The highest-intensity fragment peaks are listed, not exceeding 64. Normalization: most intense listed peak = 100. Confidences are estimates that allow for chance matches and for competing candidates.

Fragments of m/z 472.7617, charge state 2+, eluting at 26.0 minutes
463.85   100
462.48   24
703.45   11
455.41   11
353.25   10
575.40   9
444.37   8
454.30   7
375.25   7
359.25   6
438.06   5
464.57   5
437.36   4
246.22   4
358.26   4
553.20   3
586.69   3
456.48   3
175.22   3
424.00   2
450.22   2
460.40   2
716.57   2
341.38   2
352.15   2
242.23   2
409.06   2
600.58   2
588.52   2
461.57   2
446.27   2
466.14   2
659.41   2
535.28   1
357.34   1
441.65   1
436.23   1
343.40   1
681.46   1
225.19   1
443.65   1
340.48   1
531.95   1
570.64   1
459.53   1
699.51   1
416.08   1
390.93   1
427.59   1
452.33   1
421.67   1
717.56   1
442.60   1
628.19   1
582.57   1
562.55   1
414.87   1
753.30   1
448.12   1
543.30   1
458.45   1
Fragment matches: 175.22 is y1+, 246.22 is y2+, 375.25 is y3+, 462.48 is y4+, 575.40 is y5+, 703.45 is y6+, 242.23 is b2+, 358.26 is y3-NH3+, 444.37 is y4-H2O+, 353.25 is b3-NH3+, 455.41 is a4+, 463.85 is p-H2O++
Peptide call: QLQLSEAR - 99%
Chemical formula: C39H69N13O14
Matched intensity: 66%
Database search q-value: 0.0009
Neutral mass: 943.509 Da

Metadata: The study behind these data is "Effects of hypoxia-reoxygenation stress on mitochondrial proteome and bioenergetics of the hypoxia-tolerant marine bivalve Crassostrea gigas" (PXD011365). Sample organism: Magallana gigas. Sample details: material: gill mitochondria. Digestion protease: trypsin. The experiment used CID for fragmentation. Low-resolution MS/MS; allow 0.5 m/z on fragment masses.